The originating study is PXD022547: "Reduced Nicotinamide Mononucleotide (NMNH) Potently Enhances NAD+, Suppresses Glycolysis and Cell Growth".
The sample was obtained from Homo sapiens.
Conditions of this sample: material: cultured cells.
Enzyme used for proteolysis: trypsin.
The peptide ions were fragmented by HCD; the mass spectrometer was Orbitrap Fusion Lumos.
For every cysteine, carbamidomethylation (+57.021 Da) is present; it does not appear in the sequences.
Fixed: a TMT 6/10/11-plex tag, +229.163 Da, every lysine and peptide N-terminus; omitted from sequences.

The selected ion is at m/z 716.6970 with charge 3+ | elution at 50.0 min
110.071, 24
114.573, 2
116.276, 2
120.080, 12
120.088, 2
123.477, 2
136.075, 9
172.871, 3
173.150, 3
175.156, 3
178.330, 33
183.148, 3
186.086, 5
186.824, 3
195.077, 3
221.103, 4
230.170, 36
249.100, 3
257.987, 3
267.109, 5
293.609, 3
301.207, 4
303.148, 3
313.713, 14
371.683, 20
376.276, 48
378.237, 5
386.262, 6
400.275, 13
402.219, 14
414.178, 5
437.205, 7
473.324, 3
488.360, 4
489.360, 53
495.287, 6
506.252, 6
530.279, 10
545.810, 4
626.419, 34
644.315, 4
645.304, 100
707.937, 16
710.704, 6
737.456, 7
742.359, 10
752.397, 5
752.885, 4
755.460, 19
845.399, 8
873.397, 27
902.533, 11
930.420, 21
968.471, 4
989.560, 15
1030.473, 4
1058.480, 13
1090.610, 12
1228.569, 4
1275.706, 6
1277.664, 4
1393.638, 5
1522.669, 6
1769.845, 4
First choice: GDQDPMGQTSFEHLK, probability 0.99
Modifications: only the fixed ones
Chemical formula: C87[13C]8H148N22[15N]2O30S
Matched intensity: 73%
Bonds covered: 13 of 14
From protein: Putative protein-lysine deacylase ABHD14B (ABHD14B, Q96IU4)
Species: Homo sapiens
Neutral mass: 2147.069 Da
Specificity: one end was not made by the enzyme
Explained peaks:
- 376.276: y1
- 489.360: y2
- 626.419: y3
- 313.713: y3 2+
- 755.460: y4
- 378.237: y4 2+
- 902.533: y5
- 989.560: y6
- 495.287: y6 2+
- 1090.610: y7
- 545.810: y7 2+
- 752.397: y11 2+
- 402.219: b2
- 530.279: b3
- 645.304: b4
- 742.359: b5
- 873.397: b6
- 930.420: b7
- 1058.480: b8
- 1393.638: b11
- 1522.669: b12
- 737.456: y4-H2O
- 845.399: a6
- 186.086: int. GQ
- 249.100: int. EH-H2O
- 267.109: int. EH
- 414.178: int. FEH
- 110.071: immonium H
- 120.080: immonium F
- 230.170: cleaved tag